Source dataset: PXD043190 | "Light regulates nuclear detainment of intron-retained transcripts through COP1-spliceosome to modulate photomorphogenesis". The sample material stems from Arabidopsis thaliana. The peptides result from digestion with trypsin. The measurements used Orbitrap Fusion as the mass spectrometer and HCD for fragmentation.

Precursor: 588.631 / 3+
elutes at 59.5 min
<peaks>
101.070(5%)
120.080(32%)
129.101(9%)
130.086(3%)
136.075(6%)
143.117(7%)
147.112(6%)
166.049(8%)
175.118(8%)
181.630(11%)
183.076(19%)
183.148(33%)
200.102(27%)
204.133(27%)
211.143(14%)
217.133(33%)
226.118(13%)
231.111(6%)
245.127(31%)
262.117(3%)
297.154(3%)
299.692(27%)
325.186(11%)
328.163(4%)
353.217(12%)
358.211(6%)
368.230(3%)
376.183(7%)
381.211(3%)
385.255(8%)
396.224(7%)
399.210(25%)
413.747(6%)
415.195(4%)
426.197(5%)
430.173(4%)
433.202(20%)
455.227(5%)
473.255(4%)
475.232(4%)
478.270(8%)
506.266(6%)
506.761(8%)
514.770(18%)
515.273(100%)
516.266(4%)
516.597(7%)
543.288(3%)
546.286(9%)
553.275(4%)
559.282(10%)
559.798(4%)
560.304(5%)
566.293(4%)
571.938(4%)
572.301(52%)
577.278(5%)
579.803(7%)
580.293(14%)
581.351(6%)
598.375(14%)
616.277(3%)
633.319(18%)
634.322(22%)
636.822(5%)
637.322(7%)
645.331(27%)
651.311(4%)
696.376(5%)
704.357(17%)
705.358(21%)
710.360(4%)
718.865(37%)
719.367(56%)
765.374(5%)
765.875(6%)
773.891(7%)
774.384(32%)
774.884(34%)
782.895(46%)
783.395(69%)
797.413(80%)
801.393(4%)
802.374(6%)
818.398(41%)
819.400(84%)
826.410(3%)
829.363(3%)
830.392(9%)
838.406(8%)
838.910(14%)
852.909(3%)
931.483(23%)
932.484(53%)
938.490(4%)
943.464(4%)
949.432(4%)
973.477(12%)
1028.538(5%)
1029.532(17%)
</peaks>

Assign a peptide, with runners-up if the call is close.
1. AQQFNGYELDGRPLR: 0.99

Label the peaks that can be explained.
y13++ 13C = 783.395; y12++ 13C = 719.367; y13++ = 782.895; y12++ = 718.865; y13-NH3++ 13C = 774.884; immonium F = 120.080; y13-NH3++ = 774.384; y11++ = 645.331; b2 = 200.102; y5++ = 299.692; b2-NH3 = 183.076; y5 = 598.375; y14-NH3++ 13C = 838.910; y3 = 385.255; y8++ = 478.270; y1 = 175.118; y14-NH3++ = 838.406; y13-H2O++ = 773.891; y11-NH3++ 13C = 637.322; y7++ = 413.747; y5-NH3 = 581.351; immonium Y = 136.075; y11-NH3++ = 636.822; y6-NH3 = 696.376; immonium Q = 101.070; y9++ 13C = 560.304; y9++ = 559.798; b3 = 328.163; b4 = 475.232; y3-NH3 = 368.230

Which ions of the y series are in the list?
y1, y3, y5, y7, y8, y9, y11, y12 and y13.

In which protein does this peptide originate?
RNA-binding protein CP29B, chloroplastic (CP29B, Q9ZUU4), residues 149 to 163; the same sequence is also encoded elsewhere (other genes: 2).

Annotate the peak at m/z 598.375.
The peak at m/z 598.375 belongs to y5, i.e. the last 5 residues (GRPLR), charge 1+.